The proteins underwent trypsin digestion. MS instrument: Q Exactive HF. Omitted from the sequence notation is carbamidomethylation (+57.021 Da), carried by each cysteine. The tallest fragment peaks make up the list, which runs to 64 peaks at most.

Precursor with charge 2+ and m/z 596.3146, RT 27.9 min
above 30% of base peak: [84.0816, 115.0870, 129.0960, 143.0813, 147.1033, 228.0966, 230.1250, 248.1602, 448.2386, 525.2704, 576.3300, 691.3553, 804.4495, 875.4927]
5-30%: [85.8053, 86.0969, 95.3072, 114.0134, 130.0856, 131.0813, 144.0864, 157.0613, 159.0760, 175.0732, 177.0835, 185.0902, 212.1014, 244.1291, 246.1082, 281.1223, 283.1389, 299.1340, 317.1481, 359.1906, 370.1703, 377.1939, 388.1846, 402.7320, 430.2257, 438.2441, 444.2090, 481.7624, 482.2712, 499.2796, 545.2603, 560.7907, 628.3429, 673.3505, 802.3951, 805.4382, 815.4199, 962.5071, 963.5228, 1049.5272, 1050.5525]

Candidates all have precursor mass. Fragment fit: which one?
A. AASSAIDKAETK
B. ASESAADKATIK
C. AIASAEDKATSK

Answer: A, AASSAIDKAETK.

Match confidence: 99%
Assignments:
248.16,y2 +TK
448.24,y4 +AE
576.33,y5 +K
691.36,y6 +D
804.45,y7 +I
402.73,y7²⁺
875.49,y8 +A
438.24,y8²⁺
962.51,y9 +S
481.76,y9²⁺
1049.53,y10 +S
525.27,y10²⁺
560.79,y11²⁺ +A
143.08,b2 +AA
317.15,b4 +SS
388.18,b5 +A
815.42,b9
130.09,y1-NH3
359.19,y3-H2O
430.23,y4-H2O
673.35,y6-H2O
212.10,b3-H2O
299.13,b4-H2O
370.17,b5-H2O
115.09,a2
131.08,internal AS-CO
159.08,internal AS
228.10,internal ASS-H2O
244.13,internal DK
246.11,internal ASS
444.21,internal DKAE
84.08,K-NH3 immonium
86.10,L/I immonium
144.09,b2 iso1